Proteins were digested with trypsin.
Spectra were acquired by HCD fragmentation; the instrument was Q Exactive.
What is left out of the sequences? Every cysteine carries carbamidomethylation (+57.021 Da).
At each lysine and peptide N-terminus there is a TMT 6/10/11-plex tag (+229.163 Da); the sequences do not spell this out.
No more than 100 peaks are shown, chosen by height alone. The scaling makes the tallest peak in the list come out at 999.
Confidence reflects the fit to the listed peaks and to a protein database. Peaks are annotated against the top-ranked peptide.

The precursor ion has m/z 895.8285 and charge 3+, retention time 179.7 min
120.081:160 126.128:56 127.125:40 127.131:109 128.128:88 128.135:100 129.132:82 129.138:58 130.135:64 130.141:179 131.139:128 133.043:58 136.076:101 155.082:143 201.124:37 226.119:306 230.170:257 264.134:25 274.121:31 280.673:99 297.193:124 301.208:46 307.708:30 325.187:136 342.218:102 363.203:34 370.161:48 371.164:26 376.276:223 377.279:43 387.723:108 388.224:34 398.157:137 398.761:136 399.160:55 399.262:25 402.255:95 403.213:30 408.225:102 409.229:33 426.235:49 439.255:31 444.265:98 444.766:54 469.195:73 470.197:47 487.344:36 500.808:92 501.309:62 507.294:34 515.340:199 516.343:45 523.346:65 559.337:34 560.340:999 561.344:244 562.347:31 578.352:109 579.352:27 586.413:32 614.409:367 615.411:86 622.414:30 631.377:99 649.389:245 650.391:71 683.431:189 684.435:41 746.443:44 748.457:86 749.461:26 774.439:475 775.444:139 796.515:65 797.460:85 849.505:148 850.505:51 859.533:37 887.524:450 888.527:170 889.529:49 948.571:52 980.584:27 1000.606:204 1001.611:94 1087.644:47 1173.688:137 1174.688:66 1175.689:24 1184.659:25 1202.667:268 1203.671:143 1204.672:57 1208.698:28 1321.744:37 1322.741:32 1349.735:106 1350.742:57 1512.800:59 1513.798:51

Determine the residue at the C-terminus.
Lysine, written K.

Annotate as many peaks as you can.
376.276 (y1 +K) | 578.352 (y2 +W(+15.99)) | 649.389 (y3 +A) | 748.457 (y4 +V) | 849.505 (y5 +T) | 948.571 (y6 +V) | 1173.688 (y9 +PGA) | 301.208 (b1 +A) | 402.255 (b2 +T) | 515.340 (b3 +L) | 614.409 (b4 +V) | 774.439 (b5 +C) | 887.524 (b6 +L) | 1000.606 (b7 +I) | 1087.644 (b8 +S) | 1202.667 (b9 +D) | 1349.735 (b10 +F) | 1512.800 (b11 +Y) | 560.340 (y2-H2O) | 631.377 (y3-H2O) | 1184.659 (b9-H2O) | 487.344 (a3) | 586.413 (a4) | 746.443 (a5) | 859.533 (a6) | 1321.744 (a10) | 155.082 (internal PG) | 201.124 (internal IS) | 226.119 (internal PGA) | 274.121 (internal CL) | 325.187 (internal PGAV) | 426.235 (internal PGAVT) | 120.081 (immonium F) | 133.043 (immonium C(cam)) | 136.076 (immonium Y) | 230.170 (cleaved tag) | 126.128 (reporter ion) | 127.125 (reporter ion) | 127.131 (reporter ion) | 128.128 (reporter ion) | 128.135 (reporter ion) | 129.132 (reporter ion) | 129.138 (reporter ion) | 130.135 (reporter ion) | 130.141 (reporter ion) | 131.139 (reporter ion) | 377.279 (y1+i) | 516.343 (b3+i) | 561.344 (y2-H2O+i) | 562.347 (y2-H2O+2i) | 579.352 (y2+i) | 615.411 (b4+i) | 650.391 (y3+i) | 749.461 (y4+i) | 775.444 (b5+i) | 850.505 (y5+i) | 888.527 (b6+i) | 889.529 (b6+2i) | 1001.611 (b7+i) | 1174.688 (y9+i) | 1175.689 (y9+2i) | 1203.671 (b9+i) | 1204.672 (b9+2i) | 1322.741 (a10+i) | 1350.742 (b10+i) | 1513.798 (b11+i)

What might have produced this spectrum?
ATLVCLISDFYPGAVTVAW(+15.99)K (highly likely)

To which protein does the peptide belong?
Immunoglobulin lambda-1 light chain (P0DOX8), residues 134 to 153 (shared; other genes: 4).